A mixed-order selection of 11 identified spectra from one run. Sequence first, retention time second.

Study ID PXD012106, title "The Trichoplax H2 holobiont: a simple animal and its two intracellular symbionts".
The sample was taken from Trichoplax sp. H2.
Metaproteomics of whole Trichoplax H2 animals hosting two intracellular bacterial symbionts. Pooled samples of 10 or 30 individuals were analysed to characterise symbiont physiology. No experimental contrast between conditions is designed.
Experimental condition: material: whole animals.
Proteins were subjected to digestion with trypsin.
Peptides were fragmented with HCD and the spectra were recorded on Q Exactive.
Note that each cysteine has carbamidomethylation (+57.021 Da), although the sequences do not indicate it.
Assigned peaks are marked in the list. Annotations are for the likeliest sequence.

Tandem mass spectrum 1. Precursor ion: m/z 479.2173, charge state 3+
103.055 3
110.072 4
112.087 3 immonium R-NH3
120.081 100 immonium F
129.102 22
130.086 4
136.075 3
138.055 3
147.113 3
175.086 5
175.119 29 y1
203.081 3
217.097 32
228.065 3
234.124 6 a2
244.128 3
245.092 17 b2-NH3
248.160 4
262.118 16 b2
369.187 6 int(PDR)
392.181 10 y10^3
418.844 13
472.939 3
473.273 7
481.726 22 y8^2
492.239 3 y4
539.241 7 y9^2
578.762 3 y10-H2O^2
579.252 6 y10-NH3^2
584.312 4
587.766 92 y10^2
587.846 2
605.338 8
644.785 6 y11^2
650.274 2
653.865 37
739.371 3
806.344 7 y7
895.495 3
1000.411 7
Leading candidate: FNPDRPGCTTDR
P(correct): 0.99
tR = 49.5 min

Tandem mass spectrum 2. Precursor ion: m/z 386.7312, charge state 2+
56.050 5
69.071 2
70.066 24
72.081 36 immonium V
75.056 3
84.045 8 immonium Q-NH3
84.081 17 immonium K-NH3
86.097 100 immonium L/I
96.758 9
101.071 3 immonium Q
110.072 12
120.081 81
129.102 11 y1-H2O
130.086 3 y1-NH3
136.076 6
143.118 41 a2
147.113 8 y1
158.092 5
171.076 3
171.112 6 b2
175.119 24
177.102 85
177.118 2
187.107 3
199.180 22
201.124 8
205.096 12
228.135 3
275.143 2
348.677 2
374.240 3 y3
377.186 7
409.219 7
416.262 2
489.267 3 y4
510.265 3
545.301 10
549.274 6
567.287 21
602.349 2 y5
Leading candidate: GIIDVQK
P(correct): 0.85
Lower-ranked matches: GILDVQK (0.10)
The sequence fits with Ile and with Leu.
tR = 84.2 min

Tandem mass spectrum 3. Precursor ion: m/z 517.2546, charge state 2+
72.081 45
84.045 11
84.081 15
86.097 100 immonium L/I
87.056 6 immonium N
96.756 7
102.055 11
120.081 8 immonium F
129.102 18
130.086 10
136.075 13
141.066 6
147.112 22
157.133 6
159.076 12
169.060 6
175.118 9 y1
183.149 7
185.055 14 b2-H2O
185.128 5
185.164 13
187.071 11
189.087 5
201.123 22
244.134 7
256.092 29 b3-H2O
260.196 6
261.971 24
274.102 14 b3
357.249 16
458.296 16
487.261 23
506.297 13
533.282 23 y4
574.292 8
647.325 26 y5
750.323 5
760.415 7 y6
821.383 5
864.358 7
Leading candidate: DSAINPFNR
P(correct): 0.99
Apparently also in the isolation window: RDYWENLSPASGR/3 at m/z 517.58, with 487.261 -> y5 | 574.292 -> y6 | 750.323 -> b5 | 864.358 -> b6
tR = 138.4 min

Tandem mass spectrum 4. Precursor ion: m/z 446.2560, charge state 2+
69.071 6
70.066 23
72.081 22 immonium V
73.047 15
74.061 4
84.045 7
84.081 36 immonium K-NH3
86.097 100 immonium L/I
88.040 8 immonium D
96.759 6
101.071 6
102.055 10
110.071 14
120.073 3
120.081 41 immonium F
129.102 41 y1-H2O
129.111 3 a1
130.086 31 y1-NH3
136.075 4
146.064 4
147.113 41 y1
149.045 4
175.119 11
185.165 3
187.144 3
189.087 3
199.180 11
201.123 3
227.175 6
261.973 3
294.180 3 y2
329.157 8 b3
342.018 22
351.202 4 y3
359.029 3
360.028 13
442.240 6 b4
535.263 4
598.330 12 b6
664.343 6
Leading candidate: RGDIVGFK
P(correct): 0.98
tR = 64.0 min

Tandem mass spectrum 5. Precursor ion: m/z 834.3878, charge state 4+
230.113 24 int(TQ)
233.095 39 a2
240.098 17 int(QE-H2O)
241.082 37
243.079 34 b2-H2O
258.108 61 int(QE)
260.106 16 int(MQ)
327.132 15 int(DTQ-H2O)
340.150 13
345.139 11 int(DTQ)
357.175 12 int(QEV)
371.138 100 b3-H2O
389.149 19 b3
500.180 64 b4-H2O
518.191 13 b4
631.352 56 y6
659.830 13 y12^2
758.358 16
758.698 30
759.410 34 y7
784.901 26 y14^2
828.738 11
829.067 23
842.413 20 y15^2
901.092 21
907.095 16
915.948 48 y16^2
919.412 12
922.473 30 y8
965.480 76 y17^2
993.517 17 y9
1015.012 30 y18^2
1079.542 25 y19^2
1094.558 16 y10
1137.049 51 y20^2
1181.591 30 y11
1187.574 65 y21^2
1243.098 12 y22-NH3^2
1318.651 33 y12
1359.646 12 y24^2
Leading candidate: EMQEVDTQTDEVVFDHLHSTAYQGTNLAR
P(correct): 0.98
tR = 378.1 min

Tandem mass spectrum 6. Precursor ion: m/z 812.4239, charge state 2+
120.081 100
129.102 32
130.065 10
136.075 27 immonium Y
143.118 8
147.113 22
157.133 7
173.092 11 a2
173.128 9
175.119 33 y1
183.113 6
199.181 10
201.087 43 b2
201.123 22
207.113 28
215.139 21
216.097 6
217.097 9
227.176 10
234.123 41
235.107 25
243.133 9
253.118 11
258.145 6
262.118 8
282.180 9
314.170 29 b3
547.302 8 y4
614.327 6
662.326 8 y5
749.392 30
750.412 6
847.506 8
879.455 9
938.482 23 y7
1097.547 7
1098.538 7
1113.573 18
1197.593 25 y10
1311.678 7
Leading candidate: AELLTSAYIDMLQR
P(correct): 0.99
tR = 382.4 min

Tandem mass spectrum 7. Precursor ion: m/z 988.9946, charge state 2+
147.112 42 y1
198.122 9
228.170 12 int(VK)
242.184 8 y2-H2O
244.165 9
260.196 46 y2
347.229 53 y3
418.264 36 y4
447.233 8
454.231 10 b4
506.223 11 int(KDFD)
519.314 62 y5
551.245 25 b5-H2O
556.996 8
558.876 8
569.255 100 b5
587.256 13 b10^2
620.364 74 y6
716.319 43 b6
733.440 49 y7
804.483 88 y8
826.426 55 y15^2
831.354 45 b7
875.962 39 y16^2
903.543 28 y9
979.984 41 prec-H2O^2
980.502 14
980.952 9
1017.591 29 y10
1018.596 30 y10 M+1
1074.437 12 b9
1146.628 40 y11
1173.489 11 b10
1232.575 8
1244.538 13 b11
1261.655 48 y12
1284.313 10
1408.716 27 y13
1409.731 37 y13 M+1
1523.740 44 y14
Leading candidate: [-17.0265]-QDVKDFDENVALTTASLK
P(correct): 0.99
tR = 263.6 min

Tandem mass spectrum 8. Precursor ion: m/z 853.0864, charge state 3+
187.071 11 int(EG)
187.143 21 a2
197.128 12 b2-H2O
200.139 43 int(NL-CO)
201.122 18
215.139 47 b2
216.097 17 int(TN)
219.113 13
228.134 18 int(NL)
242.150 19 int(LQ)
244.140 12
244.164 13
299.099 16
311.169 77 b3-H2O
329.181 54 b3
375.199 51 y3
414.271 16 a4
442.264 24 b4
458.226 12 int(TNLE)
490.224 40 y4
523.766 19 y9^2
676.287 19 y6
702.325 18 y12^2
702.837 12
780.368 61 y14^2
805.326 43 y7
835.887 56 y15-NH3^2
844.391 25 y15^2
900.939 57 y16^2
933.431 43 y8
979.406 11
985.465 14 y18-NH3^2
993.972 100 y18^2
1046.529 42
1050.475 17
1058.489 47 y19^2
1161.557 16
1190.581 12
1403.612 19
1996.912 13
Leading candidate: ITNLEGELQGVNENLKEADDAER
P(correct): 0.99
tR = 307.5 min

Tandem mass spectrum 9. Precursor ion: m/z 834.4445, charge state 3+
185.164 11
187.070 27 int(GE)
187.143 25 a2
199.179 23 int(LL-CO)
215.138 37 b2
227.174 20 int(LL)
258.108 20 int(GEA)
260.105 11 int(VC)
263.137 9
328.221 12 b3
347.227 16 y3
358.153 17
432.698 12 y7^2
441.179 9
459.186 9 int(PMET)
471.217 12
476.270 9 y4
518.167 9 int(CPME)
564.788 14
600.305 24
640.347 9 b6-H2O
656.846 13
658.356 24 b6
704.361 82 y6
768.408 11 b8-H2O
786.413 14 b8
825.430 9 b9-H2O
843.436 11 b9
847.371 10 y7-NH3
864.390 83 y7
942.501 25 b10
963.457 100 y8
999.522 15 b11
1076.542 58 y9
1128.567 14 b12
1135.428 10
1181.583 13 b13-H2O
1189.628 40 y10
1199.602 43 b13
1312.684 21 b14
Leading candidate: TLLCGLGAGVGEAILIVCPMETVK
P(correct): 0.99
tR = 416.2 min

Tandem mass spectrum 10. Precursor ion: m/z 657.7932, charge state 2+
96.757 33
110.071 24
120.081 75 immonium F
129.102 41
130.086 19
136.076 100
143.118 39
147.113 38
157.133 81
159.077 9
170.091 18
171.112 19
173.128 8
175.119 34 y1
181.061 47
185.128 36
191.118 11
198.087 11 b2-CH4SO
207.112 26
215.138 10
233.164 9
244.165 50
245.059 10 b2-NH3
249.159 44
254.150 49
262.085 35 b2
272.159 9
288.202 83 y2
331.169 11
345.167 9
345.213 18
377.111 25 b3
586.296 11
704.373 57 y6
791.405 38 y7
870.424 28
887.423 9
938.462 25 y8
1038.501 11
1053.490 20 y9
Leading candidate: NM[+15.9949]DFSPGFDIR
P(correct): 0.99
tR = 190.7 min

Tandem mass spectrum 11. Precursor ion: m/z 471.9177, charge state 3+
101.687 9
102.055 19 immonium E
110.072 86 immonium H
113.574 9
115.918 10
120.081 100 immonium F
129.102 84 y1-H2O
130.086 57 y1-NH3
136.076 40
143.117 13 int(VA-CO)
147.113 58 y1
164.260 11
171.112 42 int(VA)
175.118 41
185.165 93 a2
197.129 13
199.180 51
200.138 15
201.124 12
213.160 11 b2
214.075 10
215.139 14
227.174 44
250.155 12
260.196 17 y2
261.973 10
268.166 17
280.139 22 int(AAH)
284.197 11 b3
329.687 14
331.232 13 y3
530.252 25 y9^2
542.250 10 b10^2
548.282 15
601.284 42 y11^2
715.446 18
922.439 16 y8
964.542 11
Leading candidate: LVAAHFEADEAIK
P(correct): 0.99
tR = 232.1 min